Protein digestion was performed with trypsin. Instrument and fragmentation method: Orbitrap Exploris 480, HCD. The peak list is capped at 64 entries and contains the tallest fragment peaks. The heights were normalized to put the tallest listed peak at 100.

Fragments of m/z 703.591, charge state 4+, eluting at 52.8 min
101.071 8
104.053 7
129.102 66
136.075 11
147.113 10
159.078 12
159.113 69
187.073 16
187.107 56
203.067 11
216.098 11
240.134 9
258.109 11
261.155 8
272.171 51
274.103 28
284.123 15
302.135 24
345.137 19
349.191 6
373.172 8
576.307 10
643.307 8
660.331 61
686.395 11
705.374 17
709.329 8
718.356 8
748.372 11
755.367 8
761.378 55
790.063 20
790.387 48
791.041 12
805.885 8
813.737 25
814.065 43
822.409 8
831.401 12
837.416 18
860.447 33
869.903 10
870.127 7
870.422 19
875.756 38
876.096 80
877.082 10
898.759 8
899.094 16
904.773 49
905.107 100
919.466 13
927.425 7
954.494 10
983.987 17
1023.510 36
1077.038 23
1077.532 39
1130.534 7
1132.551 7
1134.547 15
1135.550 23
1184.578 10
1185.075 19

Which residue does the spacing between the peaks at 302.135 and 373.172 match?
Gap of 71.037 observed, consistent with residue mass 71.037 for alanine (A).

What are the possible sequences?
VSDAASQWEVKDGSAEKYVTPSTNNK
Confidence: 99%
Other possibilities: -

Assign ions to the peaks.
876.096 y24^3+ isotope
159.113 a2
129.102 y1-18
660.331 y6
187.107 b2
761.378 y7
814.065 y22^3+ isotope
1077.532 y19^2+ isotope
875.756 y24^3+
1023.510 y9
860.447 y8
274.103 internal SDA
813.737 y22^3+
302.135 b3
1077.038 y19^2+
1185.075 y21^2+ isotope
345.137 internal SDAA
837.416 y23^3+
983.987 y18^2+
187.073 internal DA
284.123 b3-18
919.466 y17^2+
159.078 internal AS
203.067 internal SD
136.075 immonium Y
748.372 y14^2+
216.098 internal SQ
258.109 internal DAA
147.113 y1
1184.578 y21^2+
576.307 y10^2+
101.071 immonium Q
643.307 y6-17
805.885 y15^2+
261.155 y2
718.356 y19^3+
373.172 b4
1132.551 y20-17^2+

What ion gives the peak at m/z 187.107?
At m/z 187.107 the ion is b2, which denotes the first 2 residues (VS), charge 1+.

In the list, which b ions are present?
b2, b3 and b4.

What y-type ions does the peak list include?
y1, y2, y6, y7, y8, y9, y10, y14, y15, y17, y18, y19, y21, y22, y23 and y24.

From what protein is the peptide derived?
Lamin tail domain-containing protein (DWX27_04505, A0A415A8L3, Bacteroides intestinalis), residues 157 to 182.